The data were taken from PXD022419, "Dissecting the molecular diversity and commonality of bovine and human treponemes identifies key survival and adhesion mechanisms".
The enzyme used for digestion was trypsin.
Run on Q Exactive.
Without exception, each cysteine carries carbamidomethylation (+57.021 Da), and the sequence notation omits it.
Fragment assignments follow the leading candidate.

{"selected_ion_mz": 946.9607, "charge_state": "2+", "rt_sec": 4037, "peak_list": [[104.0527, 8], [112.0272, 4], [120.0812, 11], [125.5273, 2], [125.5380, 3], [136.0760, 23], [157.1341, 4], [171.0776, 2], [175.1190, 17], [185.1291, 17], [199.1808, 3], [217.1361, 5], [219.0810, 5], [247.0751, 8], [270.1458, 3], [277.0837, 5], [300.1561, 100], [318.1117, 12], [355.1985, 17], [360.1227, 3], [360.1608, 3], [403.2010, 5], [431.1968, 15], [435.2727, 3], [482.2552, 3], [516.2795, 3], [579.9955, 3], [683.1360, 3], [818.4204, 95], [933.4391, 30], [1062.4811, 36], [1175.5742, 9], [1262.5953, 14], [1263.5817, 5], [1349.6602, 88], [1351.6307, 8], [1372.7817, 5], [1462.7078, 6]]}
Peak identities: 175.1190 = y1 | 435.2727 = y3 | 818.4204 = y6 | 933.4391 = y7 | 1062.4811 = y8 | 1175.5742 = y9 | 1262.5953 = y10 | 1462.7078 = y12 | 185.1291 = b2 | 300.1561 = b3 | 431.1968 = b4 | 157.1341 = a2 | 403.2010 = a4 | 219.0810 = int(DM-CO) | 247.0751 = int(DM) | 318.1117 = int(ADM) | 360.1608 = int(DMI) | 104.0527 = immonium M | 120.0812 = immonium F | 136.0760 = immonium Y
Candidate: LADMISSIEN[Deamidated]GYYFIR (prob. 99%)
Cleavages seen: 10 of 15
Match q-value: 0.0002
Protein: TldD/PmbA (TPE_2187, S6A4Q5)
Location: 358-373
Neutral mass: 1891.907 Da